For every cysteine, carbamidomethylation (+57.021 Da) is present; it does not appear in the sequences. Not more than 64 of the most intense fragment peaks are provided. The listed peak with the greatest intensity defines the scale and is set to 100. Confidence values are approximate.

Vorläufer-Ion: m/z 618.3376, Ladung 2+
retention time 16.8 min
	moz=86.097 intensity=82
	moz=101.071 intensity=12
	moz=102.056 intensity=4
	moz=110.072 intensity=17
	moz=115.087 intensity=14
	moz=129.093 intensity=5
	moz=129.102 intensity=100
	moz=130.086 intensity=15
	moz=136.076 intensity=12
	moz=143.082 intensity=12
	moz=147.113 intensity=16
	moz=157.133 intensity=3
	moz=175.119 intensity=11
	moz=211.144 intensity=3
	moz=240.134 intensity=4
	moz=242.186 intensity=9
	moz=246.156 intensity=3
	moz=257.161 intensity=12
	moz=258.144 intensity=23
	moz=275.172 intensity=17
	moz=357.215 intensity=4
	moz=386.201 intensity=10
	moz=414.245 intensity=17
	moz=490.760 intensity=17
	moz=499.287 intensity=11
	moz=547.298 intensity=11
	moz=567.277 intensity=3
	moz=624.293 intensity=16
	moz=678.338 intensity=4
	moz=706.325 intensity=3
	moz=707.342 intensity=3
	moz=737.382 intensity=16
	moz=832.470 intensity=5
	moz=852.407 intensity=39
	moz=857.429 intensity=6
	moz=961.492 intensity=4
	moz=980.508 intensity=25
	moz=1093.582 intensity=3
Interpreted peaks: y1 (147.113), y2 (275.172), y4 (567.277), y5 (624.293), y6 (737.382), y7 (852.407), y8 (980.508), y8++ (490.760), y9 (1093.582), y9++ (547.298), b2 (143.082), b5 (499.287), b8 (832.470), b9 (961.492), y1-H2O (129.102), y1-NH3 (130.086), y2-H2O (257.161), y2-NH3 (258.144), y3-H2O (386.201), a2 (115.087), internal IK (242.186), internal IKD (357.215), imm(L/I) (86.097), imm(Q) (101.071), imm(E) (102.056), imm(Y) (136.076)
Best match: AAIKDIGYEQK, 99%
Modifications: none; Chemical formula: C55H90N14O18; Monoisotopic mass: 1234.6558 Da; Matched intensity: 86%; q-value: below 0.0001; Protein match: Methionine adenosyltransferase (metK, A0A0H3C5U2); Precursor neutral mass: 1234.661 Da; Order not fixed by the main ion series: none

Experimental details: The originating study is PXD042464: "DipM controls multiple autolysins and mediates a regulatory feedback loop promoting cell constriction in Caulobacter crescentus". organism=Caulobacter vibrioides. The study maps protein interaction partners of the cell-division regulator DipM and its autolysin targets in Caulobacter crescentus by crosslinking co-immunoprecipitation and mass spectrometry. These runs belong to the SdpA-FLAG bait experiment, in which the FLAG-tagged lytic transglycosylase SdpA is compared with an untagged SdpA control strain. Digestion was done with trypsin. The fragmentation method was HCD, and the measurements were made on Q Exactive Plus.